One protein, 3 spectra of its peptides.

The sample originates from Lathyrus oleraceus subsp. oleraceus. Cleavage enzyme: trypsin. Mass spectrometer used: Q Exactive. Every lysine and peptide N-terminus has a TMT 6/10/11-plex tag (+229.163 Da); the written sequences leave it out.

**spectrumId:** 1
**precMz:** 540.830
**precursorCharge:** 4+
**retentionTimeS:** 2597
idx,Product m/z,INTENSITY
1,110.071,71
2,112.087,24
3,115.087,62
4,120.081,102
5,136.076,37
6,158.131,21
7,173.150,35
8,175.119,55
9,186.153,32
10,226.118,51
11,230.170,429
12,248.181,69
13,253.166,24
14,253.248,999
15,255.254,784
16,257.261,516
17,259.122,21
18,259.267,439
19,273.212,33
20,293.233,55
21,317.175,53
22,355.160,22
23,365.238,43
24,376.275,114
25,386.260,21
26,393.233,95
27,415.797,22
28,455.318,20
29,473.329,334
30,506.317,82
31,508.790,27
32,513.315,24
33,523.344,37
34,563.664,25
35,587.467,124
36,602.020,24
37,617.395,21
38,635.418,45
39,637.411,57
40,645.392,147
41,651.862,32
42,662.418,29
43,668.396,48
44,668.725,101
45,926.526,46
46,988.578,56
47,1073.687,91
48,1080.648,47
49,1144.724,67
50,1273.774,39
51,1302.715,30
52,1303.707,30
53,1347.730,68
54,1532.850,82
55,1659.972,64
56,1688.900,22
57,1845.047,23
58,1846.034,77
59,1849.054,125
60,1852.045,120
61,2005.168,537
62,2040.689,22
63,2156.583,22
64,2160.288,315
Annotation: y1 = 376.28; y2 = 473.33; y3²⁺ = 415.80; y5 = 1073.69; y6 = 1144.72; y7 = 1273.77; b1 = 393.23; b2 = 506.32; b3 = 662.42; b6²⁺ = 508.79; y2-H2O = 455.32; b3-NH3 = 645.39; a1 = 365.24; prec²⁺ = 1080.65; prec = 2160.29; imm. R-NH3 = 112.09; imm. Y = 136.08; intact tag = 230.17
Candidate: YLRPQEAGWKPK
How sure: 99%

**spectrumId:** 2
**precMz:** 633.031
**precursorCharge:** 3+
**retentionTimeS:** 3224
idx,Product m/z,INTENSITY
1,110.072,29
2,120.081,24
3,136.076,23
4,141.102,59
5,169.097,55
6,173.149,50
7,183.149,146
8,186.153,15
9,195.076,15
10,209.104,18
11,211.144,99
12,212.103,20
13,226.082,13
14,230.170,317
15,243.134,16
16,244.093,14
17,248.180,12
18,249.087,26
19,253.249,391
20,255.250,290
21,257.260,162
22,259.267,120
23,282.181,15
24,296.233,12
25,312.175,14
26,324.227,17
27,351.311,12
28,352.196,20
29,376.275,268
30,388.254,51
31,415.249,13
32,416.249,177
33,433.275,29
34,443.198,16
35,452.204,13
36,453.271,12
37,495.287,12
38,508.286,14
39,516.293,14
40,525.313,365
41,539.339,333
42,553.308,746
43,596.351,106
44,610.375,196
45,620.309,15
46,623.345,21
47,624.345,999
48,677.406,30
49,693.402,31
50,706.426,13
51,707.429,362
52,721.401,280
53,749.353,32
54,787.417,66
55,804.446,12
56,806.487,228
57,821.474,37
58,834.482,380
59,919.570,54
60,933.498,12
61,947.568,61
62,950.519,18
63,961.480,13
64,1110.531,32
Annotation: y1 = 376.28; y2 = 539.34; y3 = 610.38; y4 = 707.43; y5 = 821.47; y6 = 950.52; b1 = 416.25; b2 = 553.31; b3 = 624.35; b4 = 721.40; b5 = 834.48; b6 = 947.57; y5-NH3 = 804.45; b4-H2O²⁺ = 352.20; a1 = 388.25; a2 = 525.31; a3 = 596.35; a4 = 693.40; a5 = 806.49; a6 = 919.57; internal-AP-CO = 141.10; internal-AP = 169.10; internal-PL-CO = 183.15; internal-HA = 209.10; internal-PL = 211.14; internal-NP = 212.10; internal-EN-H2O = 226.08; internal-IE = 243.13; internal-EN = 244.09; internal-APL = 282.18; internal-PLI = 324.23; internal-PLIE = 453.27; imm. H = 110.07; imm. Y = 136.08; intact tag = 230.17
Candidate: WHAPLIENPAYK
How sure: 99%

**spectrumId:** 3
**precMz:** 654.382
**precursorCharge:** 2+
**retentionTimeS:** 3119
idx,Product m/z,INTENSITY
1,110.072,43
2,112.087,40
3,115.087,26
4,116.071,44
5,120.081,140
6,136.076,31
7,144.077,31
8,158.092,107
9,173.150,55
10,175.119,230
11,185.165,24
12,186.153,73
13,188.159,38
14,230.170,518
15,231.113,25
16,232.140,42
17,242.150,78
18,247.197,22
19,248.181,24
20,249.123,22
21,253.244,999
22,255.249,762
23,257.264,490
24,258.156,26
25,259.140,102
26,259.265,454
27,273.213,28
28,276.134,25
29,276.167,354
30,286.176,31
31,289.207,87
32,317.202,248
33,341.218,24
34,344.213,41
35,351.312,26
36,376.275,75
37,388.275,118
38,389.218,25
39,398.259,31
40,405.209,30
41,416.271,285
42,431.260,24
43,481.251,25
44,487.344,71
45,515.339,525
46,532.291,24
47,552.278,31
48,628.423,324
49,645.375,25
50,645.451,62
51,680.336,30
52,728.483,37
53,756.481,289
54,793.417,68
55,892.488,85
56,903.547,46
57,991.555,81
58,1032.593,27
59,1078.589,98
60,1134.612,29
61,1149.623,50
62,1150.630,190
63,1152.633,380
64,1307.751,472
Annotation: y1 = 175.12; y2 = 276.17; y3 = 405.21; y4 = 552.28; y5 = 680.34; y6 = 793.42; y7 = 892.49; y8 = 991.56; b1 = 317.20; b2 = 416.27; b3 = 515.34; b4 = 628.42; b5 = 756.48; b6 = 903.55; b7 = 1032.59; y1-NH3 = 158.09; y2-H2O = 258.16; y2-NH3 = 259.14; b2-H2O = 398.26; a1 = 289.21; a2 = 388.28; a3 = 487.34; a5 = 728.48; prec-H2O²⁺ = 645.38; prec = 1307.75; internal-VLQ = 341.22; internal-LQF = 389.22; imm. R-NH3 = 112.09; imm. F = 120.08; intact tag = 230.17
Candidate: SVVLQFETR
How sure: 99%

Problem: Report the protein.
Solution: Calnexin homolog (KIW84_071049, A0A9D4ZT44, Pisum sativum).

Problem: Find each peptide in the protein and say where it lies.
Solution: SVVLQFETR (99-107), YLRPQEAGWKPK (121-132), WHAPLIENPAYK (336-347).

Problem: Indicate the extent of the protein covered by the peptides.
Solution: 33 of 539 residues covered (6%).